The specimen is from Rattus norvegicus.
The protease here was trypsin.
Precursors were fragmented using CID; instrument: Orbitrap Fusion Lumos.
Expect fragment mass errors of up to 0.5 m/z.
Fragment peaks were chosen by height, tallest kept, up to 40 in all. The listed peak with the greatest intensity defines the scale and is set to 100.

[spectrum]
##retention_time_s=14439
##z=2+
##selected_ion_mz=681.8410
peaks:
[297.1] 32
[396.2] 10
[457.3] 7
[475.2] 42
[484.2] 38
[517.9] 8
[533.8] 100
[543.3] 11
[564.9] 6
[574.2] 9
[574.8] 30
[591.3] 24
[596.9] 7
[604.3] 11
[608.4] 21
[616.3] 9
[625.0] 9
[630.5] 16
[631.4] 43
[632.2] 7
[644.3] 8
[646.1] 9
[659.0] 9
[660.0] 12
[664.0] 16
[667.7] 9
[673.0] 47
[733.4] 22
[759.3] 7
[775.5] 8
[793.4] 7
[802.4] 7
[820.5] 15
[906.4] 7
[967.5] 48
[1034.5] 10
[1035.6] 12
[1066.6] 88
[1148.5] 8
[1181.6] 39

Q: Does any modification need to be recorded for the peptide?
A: Yes, the peptide is modified: a TMT 6/10/11-plex tag on the N-terminus.

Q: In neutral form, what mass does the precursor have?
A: Multiplying (m/z − 1.00728) by 2 gives a neutral mass of 1361.667 Da.

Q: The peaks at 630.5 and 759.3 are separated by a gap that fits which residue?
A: A gap of 128.8 fits glutamate (E), residue mass 129.0.

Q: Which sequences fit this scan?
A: (+229.16)-NIFESFVDY (prob. 99%)

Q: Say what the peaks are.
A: 297.1 y(2) +DY, 396.2 y(3) +V, 543.3 y(4) +F, 630.5 y(5) +S, 759.3 y(6) +E, 906.4 y(7) +F, 457.3 b(2) +(+229.16)-NI, 604.3 b(3) +F, 733.4 b(4) +E, 820.5 b(5) +S, 967.5 b(6) +F, 1066.6 b(7) +V, 1181.6 b(8) +D, 802.4 b(5)-H2O, 673.0 p-H2O(2+)